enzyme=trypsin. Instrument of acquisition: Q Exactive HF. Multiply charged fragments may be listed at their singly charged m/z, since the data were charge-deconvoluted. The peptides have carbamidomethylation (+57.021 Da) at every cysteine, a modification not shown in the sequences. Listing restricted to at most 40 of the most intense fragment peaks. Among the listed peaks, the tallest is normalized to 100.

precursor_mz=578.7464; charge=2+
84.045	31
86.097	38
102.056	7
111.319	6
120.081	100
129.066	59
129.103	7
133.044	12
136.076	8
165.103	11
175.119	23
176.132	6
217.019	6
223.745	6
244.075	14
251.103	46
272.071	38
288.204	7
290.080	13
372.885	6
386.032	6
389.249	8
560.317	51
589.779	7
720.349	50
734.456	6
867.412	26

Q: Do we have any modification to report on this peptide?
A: No reportable modification.

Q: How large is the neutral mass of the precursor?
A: (m/z − 1.00728) × 2 = 1155.478 Da.

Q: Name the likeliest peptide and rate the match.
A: ECFCGNTLR (prob. 99%)

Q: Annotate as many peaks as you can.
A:
| m/z | ion |
|---|---|
| 120.081 | immonium F |
| 560.317 | y5 |
| 720.349 | y6 |
| 272.071 | b2-H2O |
| 86.097 | immonium L/I |
| 84.045 | immonium E-H2O |
| 867.412 | y7 |
| 175.119 | y1 |
| 290.080 | b2 |
| 133.044 | immonium C(cam) |
| 389.249 | y3 |
| 102.056 | a1 |
| 288.204 | y2 |

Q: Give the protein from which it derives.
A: Uncharacterized protein (SMACR_02523, A0A8S8ZLI7), residues 779 to 787.

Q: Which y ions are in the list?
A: y1, y2, y3, y5, y6 and y7.

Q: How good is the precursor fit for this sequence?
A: That is an error of -1.6 ppm, since the calculated m/z is 578.7473.